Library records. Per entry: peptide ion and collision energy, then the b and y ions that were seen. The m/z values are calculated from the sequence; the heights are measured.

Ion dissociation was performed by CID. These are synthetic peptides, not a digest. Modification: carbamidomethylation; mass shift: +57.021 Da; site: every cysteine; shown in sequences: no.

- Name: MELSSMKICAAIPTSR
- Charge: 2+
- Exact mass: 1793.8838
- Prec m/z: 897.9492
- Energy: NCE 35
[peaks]
m=261.090 i=10 "b2"
m=363.199 i=20 "y3"
m=374.174 i=40 "b3"
m=438.224 i=50 "y8++"
m=460.251 i=749 "y4"
m=461.206 i=90 "b4"
m=494.766 i=20 "y9++"
m=548.238 i=50 "b5"
m=558.813 i=40 "y10++"
m=573.336 i=250 "y5"
m=576.267 i=20 "b10++"
m=611.785 i=10 "b11++"
m=624.334 i=20 "y11++"
m=644.373 i=170 "y6"
m=668.327 i=70 "b12++"
m=679.279 i=70 "b6"
m=711.366 i=160 "y13++"
m=715.410 i=170 "y7"
m=716.853 i=50 "b13++"
m=767.908 i=370 "y14++"
m=807.374 i=90 "b7"
m=810.893 i=30 "b15++"
m=832.429 i=90 "y15++"
m=875.440 i=999 "y8"
m=920.458 i=280 "b8"
m=988.524 i=589 "y9"
m=1080.489 i=80 "b9"
m=1116.619 i=420 "y10"
m=1151.526 i=80 "b10"
m=1222.563 i=150 "b11"
m=1247.660 i=150 "y11"
m=1334.692 i=110 "y12"
m=1335.647 i=639 "b12"
m=1421.724 i=90 "y13"
m=1432.700 i=20 "b13"
m=1533.747 i=20 "b14"
m=1534.808 i=50 "y14"
m=1620.779 i=60 "b15"

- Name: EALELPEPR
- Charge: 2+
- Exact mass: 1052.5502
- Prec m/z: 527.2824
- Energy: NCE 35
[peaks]
m=201.087 i=30 "b2"
m=272.172 i=100 "y2"
m=314.171 i=40 "b3"
m=401.214 i=20 "y3"
m=427.243 i=70 "y7++"
m=443.214 i=80 "b4"
m=498.267 i=999 "y4"
m=556.298 i=180 "b5"
m=611.351 i=410 "y5"
m=740.394 i=120 "y6"
m=782.393 i=30 "b7"
m=853.478 i=50 "y7"

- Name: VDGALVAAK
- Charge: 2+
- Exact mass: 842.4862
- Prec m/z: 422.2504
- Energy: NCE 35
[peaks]
m=147.113 i=90 "y1"
m=215.103 i=380 "b2"
m=218.150 i=40 "y2"
m=272.124 i=50 "b3"
m=289.187 i=110 "y3"
m=315.203 i=40 "y7++"
m=343.161 i=100 "b4"
m=372.716 i=30 "y8++"
m=388.255 i=250 "y4"
m=456.245 i=50 "b5"
m=501.340 i=569 "y5"
m=555.314 i=40 "b6"
m=572.377 i=40 "y6"
m=626.351 i=20 "b7"
m=629.398 i=999 "y7"
m=697.388 i=110 "b8"
m=744.425 i=230 "y8"

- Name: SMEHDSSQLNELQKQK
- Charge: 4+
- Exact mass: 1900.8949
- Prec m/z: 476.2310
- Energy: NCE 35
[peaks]
m=219.080 i=71 "b2"
m=300.608 i=24 "b5++"
m=322.708 i=24 "y5++"
m=334.198 i=12 "y8+++"
m=344.124 i=12 "b6++"
m=376.884 i=36 "y9+++"
m=387.640 i=48 "b7++"
m=405.895 i=24 "y10+++"
m=444.251 i=119 "y7++"
m=451.669 i=48 "b8++"
m=485.181 i=12 "b4"
m=500.793 i=262 "y8++"
m=508.211 i=12 "b9++"
m=518.934 i=71 "y13+++"
m=531.325 i=12 "y4"
m=561.948 i=999 "y14+++"
m=565.233 i=202 "b10++"
m=600.208 i=95 "b5"
m=605.628 i=369 "y15+++"
m=608.338 i=83 "y10++"
m=629.754 i=12 "b11++"
m=651.854 i=48 "y11++"
m=687.240 i=24 "b6"
m=709.368 i=83 "y12++"
m=774.272 i=12 "b7"

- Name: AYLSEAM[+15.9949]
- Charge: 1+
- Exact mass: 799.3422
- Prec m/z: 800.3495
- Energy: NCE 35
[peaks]
m=235.108 i=40 "b2"
m=237.090 i=100 "y2"
m=348.192 i=270 "b3"
m=366.133 i=110 "y3"
m=435.224 i=110 "b4"
m=453.165 i=669 "y4"
m=564.266 i=529 "b5"
m=566.249 i=679 "y5"
m=635.304 i=999 "b6"
m=729.312 i=30 "y6"

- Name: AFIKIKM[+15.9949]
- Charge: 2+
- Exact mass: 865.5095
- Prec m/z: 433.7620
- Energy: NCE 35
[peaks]
m=166.053 i=250 "y1"
m=219.113 i=470 "b2"
m=230.650 i=10 "b4++"
m=268.167 i=40 "y4++"
m=287.192 i=70 "b5++"
m=294.148 i=110 "y2"
m=324.709 i=420 "y5++"
m=332.197 i=110 "b3"
m=351.239 i=110 "b6++"
m=398.243 i=430 "y6++"
m=407.232 i=310 "y3"
m=460.292 i=70 "b4"
m=535.327 i=629 "y4"
m=573.376 i=230 "b5"
m=648.411 i=999 "y5"
m=701.471 i=220 "b6"
m=795.480 i=10 "y6"

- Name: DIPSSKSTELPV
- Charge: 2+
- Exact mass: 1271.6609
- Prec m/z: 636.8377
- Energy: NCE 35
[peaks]
m=215.139 i=150 "y2"
m=229.118 i=30 "b2"
m=326.171 i=10 "b3"
m=328.223 i=70 "y3"
m=358.185 i=10 "b7++"
m=430.740 i=10 "y8++"
m=457.266 i=30 "y4"
m=473.230 i=40 "b9++"
m=474.256 i=30 "y9++"
m=500.235 i=10 "b5"
m=522.782 i=999 "y10++"
m=529.772 i=20 "b10++"
m=558.313 i=40 "y5"
m=578.298 i=310 "b11++"
m=579.324 i=190 "y11++"
m=628.330 i=160 "b6"
m=715.362 i=30 "b7"
m=860.472 i=10 "y8"
m=945.452 i=80 "b9"
m=947.504 i=10 "y9"
m=1044.557 i=70 "y10"
m=1058.536 i=320 "b10"
m=1155.589 i=10 "b11"

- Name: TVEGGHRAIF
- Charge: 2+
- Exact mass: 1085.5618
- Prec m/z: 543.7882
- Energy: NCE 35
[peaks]
m=166.086 i=20 "y1"
m=201.123 i=70 "b2"
m=279.170 i=30 "y2"
m=330.166 i=30 "b3"
m=350.207 i=10 "y3"
m=350.698 i=20 "y6++"
m=369.188 i=40 "b7++"
m=379.209 i=50 "y7++"
m=387.187 i=10 "b4"
m=404.707 i=380 "b8++"
m=444.209 i=420 "b5"
m=461.249 i=999 "b9++"
m=493.264 i=50 "y9++"
m=506.309 i=110 "y4"
m=581.268 i=20 "b6"
m=643.367 i=60 "y5"
m=700.389 i=50 "y6"
m=737.369 i=40 "b7"
m=757.410 i=220 "y7"
m=808.406 i=70 "b8"
m=886.453 i=300 "y8"
m=921.490 i=30 "b9"

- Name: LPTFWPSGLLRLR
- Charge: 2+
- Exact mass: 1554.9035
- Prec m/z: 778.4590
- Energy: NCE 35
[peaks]
m=288.203 i=79 "y2"
m=312.192 i=48 "b3"
m=444.304 i=32 "y3"
m=456.293 i=127 "y8++"
m=459.260 i=143 "b4"
m=549.333 i=143 "y9++"
m=557.388 i=48 "y4"
m=622.867 i=238 "y10++"
m=634.861 i=111 "b11++"
m=645.340 i=270 "b5"
m=670.472 i=48 "y5"
m=673.391 i=333 "y11++"
m=691.403 i=32 "b12++"
m=721.917 i=745 "y12++"
m=727.494 i=79 "y6"
m=742.392 i=79 "b6"
m=814.526 i=48 "y7"
m=911.578 i=999 "y8"
m=999.530 i=16 "b9"
m=1097.658 i=174 "y9"
m=1244.726 i=63 "y10"
m=1268.715 i=111 "b11"
m=1345.774 i=63 "y11"
m=1381.799 i=190 "b12"

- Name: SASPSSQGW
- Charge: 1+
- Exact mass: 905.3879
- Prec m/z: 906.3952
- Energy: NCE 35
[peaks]
m=390.177 i=20 "y3"
m=477.209 i=40 "y4"
m=517.225 i=20 "b6"
m=564.241 i=10 "y5"
m=645.284 i=150 "b7"
m=661.294 i=999 "y6"
m=702.305 i=120 "b8"
m=748.326 i=400 "y7"

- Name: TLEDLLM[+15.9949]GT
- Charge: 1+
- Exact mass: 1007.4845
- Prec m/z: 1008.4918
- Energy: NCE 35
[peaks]
m=324.122 i=21 "y3"
m=437.206 i=193 "y4"
m=459.209 i=54 "b4"
m=550.291 i=75 "y5"
m=572.293 i=129 "b5"
m=665.317 i=43 "y6"
m=685.377 i=591 "b6"
m=794.360 i=183 "y7"
m=832.412 i=999 "b7"
m=889.434 i=730 "b8"
m=907.444 i=43 "y8"

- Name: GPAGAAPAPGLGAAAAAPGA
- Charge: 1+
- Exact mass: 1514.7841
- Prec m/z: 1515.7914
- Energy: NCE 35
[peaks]
m=593.304 i=20 "b8"
m=860.462 i=60 "b11"
m=917.484 i=20 "b12"
m=923.495 i=190 "y12"
m=988.521 i=60 "b13"
m=1059.558 i=100 "b14"
m=1091.584 i=200 "y14"
m=1130.595 i=150 "b15"
m=1162.621 i=60 "y15"
m=1201.632 i=280 "b16"
m=1272.670 i=999 "b17"
m=1290.680 i=30 "y17"
m=1361.717 i=20 "y18"
m=1369.722 i=10 "b18"
m=1426.744 i=40 "b19"

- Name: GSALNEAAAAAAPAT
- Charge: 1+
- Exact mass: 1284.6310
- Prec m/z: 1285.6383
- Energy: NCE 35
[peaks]
m=572.267 i=40 "b6"
m=643.305 i=40 "b7"
m=714.342 i=60 "b8"
m=785.379 i=100 "b9"
m=856.416 i=300 "b10"
m=927.453 i=999 "b11"
m=1095.543 i=70 "b13"

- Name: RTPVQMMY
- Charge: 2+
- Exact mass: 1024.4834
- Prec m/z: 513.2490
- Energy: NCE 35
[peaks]
m=182.081 i=430 "y1"
m=258.156 i=50 "b2"
m=291.672 i=10 "b5++"
m=313.122 i=230 "y2"
m=357.192 i=340 "b6++"
m=422.712 i=979 "b7++"
m=444.162 i=170 "y3"
m=454.277 i=120 "b4"
m=572.221 i=90 "y4"
m=582.336 i=260 "b5"
m=713.376 i=749 "b6"
m=768.342 i=80 "y6"
m=844.417 i=999 "b7"